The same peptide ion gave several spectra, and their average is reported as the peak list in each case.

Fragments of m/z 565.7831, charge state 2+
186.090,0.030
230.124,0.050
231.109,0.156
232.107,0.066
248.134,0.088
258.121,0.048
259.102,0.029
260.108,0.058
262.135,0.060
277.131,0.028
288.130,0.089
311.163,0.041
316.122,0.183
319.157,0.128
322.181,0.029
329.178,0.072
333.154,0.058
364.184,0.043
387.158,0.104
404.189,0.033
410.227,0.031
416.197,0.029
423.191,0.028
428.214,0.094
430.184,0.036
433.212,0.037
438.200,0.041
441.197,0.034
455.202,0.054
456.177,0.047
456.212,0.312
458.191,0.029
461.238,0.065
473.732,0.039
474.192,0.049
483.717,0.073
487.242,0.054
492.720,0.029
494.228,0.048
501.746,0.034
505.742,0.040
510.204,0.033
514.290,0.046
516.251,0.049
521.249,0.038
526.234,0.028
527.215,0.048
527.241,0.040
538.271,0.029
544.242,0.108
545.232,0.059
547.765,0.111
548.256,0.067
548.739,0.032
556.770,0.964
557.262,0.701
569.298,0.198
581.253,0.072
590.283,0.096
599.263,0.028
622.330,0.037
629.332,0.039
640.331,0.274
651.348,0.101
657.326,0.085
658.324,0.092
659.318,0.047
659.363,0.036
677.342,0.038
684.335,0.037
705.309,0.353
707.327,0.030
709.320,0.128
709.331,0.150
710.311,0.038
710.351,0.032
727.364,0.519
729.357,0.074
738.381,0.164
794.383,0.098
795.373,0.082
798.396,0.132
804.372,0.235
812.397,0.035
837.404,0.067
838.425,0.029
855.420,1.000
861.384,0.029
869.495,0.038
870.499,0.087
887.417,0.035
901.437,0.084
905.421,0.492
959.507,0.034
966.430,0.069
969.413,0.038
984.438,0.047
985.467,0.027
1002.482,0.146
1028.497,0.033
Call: QFGASAIHGDK, 99%
Share of listed intensity explained: 58%
Cleavages seen: 10 of 10
What each peak is: y2 at 262.135; y3 at 319.157; y4 at 456.212; y5 at 569.298; y6 at 640.331; y7 at 727.364; y7++ at 364.184; y8 at 798.396; y9 at 855.420; y9++ at 428.214; y10 at 1002.482; y10++ at 501.746; b3 at 333.154; b4 at 404.189; b8 at 812.397; b10 at 984.438; b10++ at 492.720; y4-H2O at 438.200; y9-H2O at 837.404; y10-NH3 at 985.467; b2-H2O at 258.121; b2-NH3 at 259.102; b3-NH3 at 316.122; b4-NH3 at 387.158; b5-NH3 at 474.192; b6-H2O at 544.242; b6-NH3 at 545.232; b7-H2O at 657.326; b8-H2O at 794.383; b8-NH3 at 795.373; b10-H2O at 966.430; b10-H2O++ at 483.717; a2 at 248.134; precursor-H2O++ at 556.770; precursor-NH3++ at 557.262; AIH internal at 322.181; IHGD internal at 423.191

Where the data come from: Species: Zea mays. Precursors were fragmented using CID.